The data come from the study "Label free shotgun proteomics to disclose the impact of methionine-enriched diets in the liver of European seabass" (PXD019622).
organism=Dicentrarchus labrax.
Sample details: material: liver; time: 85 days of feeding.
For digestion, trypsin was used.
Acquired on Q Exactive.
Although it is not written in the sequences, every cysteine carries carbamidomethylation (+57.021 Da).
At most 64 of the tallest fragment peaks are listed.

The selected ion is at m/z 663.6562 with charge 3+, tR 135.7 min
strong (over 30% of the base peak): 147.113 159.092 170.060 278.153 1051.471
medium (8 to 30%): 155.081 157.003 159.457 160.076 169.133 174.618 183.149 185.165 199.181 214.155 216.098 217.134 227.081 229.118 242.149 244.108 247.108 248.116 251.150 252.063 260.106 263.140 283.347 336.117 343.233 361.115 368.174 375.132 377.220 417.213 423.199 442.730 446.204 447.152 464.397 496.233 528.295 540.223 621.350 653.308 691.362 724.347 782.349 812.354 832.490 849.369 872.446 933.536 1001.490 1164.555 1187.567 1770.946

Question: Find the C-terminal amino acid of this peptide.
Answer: Lysine [K].

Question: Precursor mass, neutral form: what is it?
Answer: Evaluating 3 × (m/z − 1.00728) gives 1987.947 Da.

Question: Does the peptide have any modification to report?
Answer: Modifications to report: none.

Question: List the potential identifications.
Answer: WGPFSNLWEHNMLVMK - firm, 99%

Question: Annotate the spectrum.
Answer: 147.11: y1 | 278.15: y2 | 377.22: y3 | 621.35: y5 | 872.45: y7 | 1001.49: y8 | 1187.57: y9 | 244.11: b2 | 446.20: PFSN internal | 496.23: HNML internal | 159.09: W immonium

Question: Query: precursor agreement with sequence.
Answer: From the calculated m/z, 663.6552, an error of +1.5 ppm follows.

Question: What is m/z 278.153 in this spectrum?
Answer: m/z: 278.153 | Ion: y2 | Description: the last 2 residues (MK), charge 1+